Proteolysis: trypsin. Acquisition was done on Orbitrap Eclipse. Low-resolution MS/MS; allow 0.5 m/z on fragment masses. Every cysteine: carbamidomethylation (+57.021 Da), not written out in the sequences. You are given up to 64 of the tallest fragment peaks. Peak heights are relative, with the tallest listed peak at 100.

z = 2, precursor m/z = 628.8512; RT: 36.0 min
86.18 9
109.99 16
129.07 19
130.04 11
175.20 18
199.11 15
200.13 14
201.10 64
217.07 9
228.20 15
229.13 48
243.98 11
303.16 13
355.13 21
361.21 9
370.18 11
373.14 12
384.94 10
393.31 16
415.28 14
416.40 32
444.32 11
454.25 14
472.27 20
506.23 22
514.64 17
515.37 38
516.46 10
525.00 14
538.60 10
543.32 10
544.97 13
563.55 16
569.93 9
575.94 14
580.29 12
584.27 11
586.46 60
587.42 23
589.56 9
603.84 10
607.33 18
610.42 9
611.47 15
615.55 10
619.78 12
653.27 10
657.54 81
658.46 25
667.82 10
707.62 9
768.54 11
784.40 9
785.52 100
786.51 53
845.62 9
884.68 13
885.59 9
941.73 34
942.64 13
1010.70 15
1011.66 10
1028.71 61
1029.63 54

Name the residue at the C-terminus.
Arginine (R).

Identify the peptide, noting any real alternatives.
#1 VESGVQAAVLQR [very strong, 99%]

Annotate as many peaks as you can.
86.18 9 imm. L/I
109.99 16 ?
129.07 19 ?
130.04 11 ?
175.20 18 y1
199.11 15 ?
200.13 14 ?
201.10 64 a2
217.07 9 ?
228.20 15 ?
229.13 48 b2
243.98 11 ?
303.16 13 y2
355.13 21 ?
361.21 9 ?
370.18 11 ?
373.14 12 b4
384.94 10 ?
393.31 16 y7^2
415.28 14 ?
416.40 32 y3
444.32 11 a5
454.25 14 b5-H2O
472.27 20 b5
506.23 22 ?
514.64 17 ?
515.37 38 y4
516.46 10 y4 M+1
525.00 14 ?
538.60 10 ?
543.32 10 ?
544.97 13 ?
563.55 16 ?
569.93 9 ?
575.94 14 ?
580.29 12 ?
584.27 11 ?
586.46 60 y5
587.42 23 y5 M+1
589.56 9 ?
603.84 10 ?
607.33 18 ?
610.42 9 ?
611.47 15 ?
615.55 10 ?
619.78 12 precursor-H2O^2
653.27 10 ?
657.54 81 y6
658.46 25 y6 M+1
667.82 10 ?
707.62 9 ?
768.54 11 y7-NH3
784.40 9 ?
785.52 100 y7
786.51 53 y7 M+1
845.62 9 ?
884.68 13 y8
885.59 9 y8 M+1
941.73 34 y9
942.64 13 y9 M+1
1010.70 15 y10-H2O
1011.66 10 ?
1028.71 61 y10
1029.63 54 ?

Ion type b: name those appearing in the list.
b2, b4 and b5.

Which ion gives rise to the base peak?
The ion y7 gives the peak at m/z 785.52; it corresponds to the last 7 residues (QAAVLQR), charge 1+.